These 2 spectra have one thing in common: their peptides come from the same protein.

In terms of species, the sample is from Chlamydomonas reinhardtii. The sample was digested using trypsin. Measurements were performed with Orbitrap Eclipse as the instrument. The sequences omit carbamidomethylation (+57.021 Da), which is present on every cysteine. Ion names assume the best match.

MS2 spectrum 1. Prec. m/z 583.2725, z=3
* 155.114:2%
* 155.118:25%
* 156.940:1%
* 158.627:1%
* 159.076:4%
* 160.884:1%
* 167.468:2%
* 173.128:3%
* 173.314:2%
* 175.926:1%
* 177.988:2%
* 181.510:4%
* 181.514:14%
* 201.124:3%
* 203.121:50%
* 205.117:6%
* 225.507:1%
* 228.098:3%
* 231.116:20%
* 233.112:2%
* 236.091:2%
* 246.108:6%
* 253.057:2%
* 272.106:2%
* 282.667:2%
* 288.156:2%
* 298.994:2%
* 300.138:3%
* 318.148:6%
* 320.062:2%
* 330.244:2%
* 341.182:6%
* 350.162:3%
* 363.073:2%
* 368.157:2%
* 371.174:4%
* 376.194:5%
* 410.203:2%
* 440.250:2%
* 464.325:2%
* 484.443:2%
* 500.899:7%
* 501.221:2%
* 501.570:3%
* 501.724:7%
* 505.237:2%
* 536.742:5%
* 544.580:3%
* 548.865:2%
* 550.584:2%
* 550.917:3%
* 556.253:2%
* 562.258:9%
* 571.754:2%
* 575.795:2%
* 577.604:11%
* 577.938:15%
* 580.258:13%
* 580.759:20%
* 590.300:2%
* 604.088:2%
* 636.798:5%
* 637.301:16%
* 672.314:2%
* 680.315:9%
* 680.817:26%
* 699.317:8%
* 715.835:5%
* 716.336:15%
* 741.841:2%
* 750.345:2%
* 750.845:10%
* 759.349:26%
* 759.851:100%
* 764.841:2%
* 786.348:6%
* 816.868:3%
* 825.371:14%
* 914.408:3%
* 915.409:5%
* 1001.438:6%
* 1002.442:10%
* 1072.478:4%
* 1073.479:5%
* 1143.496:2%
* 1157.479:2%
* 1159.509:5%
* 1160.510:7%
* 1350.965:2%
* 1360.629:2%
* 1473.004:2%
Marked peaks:
- a2+, 203.121
- internal SAS-H2O, 228.098
- b2+, 231.116
- internal SAS, 246.108
- internal SLS, 288.156
- b3-H2O+, 300.138
- b3+, 318.148
- y7++, 350.162
- b4-H2O+, 371.174
- y4+, 376.194
- y10++, 501.221
- y5+, 505.237
- y11++, 536.742
- y6+, 562.258
- y12++, 580.258
- y13++, 636.798
- y14++, 680.315
- y7+, 699.317
- y15++, 715.835
- y16-H2O++, 750.345
- y16++, 759.349
- y8+, 786.348
- y9+, 914.408
- y10+, 1001.438
- y11+, 1072.478
- y12+, 1159.509
- y12+ 13C, 1160.510
Proposed sequence: VMSASLSASQSHGESGGR (99%)

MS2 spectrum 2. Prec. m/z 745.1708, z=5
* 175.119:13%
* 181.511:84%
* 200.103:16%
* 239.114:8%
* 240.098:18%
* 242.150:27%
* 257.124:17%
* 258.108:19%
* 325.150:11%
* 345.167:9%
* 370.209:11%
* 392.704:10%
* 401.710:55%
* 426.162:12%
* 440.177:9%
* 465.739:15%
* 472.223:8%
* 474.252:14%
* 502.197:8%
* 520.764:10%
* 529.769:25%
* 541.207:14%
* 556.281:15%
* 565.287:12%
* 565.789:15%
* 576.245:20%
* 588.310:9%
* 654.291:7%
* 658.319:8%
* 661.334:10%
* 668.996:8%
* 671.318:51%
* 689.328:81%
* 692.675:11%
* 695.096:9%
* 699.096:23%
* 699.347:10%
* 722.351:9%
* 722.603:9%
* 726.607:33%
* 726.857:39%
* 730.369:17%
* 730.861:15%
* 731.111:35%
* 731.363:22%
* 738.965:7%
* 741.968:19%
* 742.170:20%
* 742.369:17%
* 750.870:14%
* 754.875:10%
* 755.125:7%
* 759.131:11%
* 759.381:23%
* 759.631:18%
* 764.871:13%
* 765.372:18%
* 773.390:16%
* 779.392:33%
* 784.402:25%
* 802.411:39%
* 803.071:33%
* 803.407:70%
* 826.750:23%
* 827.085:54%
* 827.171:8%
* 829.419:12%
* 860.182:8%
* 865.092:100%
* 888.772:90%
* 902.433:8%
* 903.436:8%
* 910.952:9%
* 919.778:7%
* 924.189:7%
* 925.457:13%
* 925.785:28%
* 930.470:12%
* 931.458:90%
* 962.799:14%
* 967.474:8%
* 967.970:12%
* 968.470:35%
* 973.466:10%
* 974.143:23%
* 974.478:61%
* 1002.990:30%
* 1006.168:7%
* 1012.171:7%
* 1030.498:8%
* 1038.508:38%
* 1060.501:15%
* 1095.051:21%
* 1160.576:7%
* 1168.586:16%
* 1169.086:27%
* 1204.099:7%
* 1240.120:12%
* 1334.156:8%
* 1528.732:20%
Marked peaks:
- y1+, 175.119
- b2+, 200.103
- internal LQ, 242.150
- internal QQ, 257.124
- internal ADA, 258.108
- internal LQQ, 370.209
- b5-NH3+, 502.197
- b6+, 576.245
- y5+, 588.310
- a7+, 661.334
- y18+++, 668.996
- b7-H2O+, 671.318
- b7+, 689.328
- y19+++, 692.675
- y6-NH3+, 699.347
- y20+++, 730.369
- y14++, 764.871
- y14++ 13C, 765.372
- y7+, 773.390
- y21+++, 779.392
- b8-H2O+, 784.402
- b8+, 802.411
- y22+++, 803.071
- y22+++ 13C, 803.407
- y23+++, 826.750
- y23+++ 13C, 827.085
- y24+++, 865.092
- y25+++, 888.772
- y8+, 902.433
- y8+ 13C, 903.436
- b9+, 930.470
- y26+++, 931.458
- y17++, 967.474
- y17++ 13C, 967.970
- y9+, 973.466
- y27+++, 974.143
- y27+++ 13C, 974.478
- y18++, 1002.990
- y19++, 1038.508
- y10+, 1060.501
- y20++, 1095.051
- y21++, 1168.586
- y21++ 13C, 1169.086
- y22++, 1204.099
- y14+, 1528.732
Proposed sequence: QASMTGLLQQADAAFLAANYKPDKQSAEGQANLDR (99%)

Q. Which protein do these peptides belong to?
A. Uncharacterized protein (CHLRE_05g236700v5, A0A2K3DSU5).